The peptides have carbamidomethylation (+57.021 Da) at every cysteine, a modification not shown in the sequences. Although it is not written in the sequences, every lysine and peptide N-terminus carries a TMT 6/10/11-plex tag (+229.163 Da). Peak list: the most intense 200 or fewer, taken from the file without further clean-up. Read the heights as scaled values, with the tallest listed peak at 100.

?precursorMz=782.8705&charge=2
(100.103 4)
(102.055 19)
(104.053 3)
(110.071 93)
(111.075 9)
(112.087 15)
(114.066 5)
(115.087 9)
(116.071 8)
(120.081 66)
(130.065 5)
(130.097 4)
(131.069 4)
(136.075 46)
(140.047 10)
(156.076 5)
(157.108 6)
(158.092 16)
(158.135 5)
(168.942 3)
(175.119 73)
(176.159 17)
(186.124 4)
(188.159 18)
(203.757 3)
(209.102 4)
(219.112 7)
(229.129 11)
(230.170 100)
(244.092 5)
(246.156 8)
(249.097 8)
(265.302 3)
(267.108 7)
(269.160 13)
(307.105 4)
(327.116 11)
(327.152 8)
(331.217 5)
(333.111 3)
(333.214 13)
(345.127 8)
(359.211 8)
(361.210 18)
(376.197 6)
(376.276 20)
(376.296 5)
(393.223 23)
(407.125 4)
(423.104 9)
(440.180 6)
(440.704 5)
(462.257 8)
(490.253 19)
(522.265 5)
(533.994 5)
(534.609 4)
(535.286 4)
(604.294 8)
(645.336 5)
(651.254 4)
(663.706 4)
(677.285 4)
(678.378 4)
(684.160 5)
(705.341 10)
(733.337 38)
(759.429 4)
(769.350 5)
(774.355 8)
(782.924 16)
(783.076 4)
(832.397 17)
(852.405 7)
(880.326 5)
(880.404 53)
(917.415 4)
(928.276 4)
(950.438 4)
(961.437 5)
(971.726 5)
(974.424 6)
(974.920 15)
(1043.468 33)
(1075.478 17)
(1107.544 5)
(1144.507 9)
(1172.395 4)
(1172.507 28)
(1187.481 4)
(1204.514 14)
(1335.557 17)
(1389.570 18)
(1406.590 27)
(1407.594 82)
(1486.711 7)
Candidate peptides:
#1 MENEFYEFAR [0.99]
Elemental formula: C68[13C]4H102N15[15N]O21S
Theoretical neutral mass: 1563.7231 Da
Precursor error: +2.2 ppm
Matched intensity: 54%
Bond coverage: 9 of 9
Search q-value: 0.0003
Measured neutral mass: 1563.726 Da
Interpreted peaks:
- imm(E), 102.06
- imm(M), 104.05
- imm(R-NH3), 112.09
- imm(F), 120.08
- imm(Y), 136.08
- y1-H2O, 157.11
- y1-NH3, 158.09
- y1, 175.12
- internal-FA, 219.11
- y2-NH3, 229.13
- tag ion, 230.17
- internal-EN, 244.09
- y2, 246.16
- a1, 333.21
- b1, 361.21
- y3-NH3, 376.20
- y3, 393.22
- internal-EFY, 440.18
- a2, 462.26
- b2, 490.25
- y4, 522.27
- b3, 604.29
- a4, 705.34
- b4, 733.34
- p-NH3++, 774.36
- y6, 832.40
- a5, 852.41
- b5, 880.40
- y7, 961.44
- b6, 1043.47
- y8, 1075.48
- a7, 1144.51
- b7, 1172.51
- y9, 1204.51

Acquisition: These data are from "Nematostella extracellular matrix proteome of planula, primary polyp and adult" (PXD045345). The sample under study is from Nematostella vectensis. Conditions of this sample: material: decellularized mesoglea (extracellular matrix). Proteins were proteolysed with trypsin. Recorded on Q Exactive.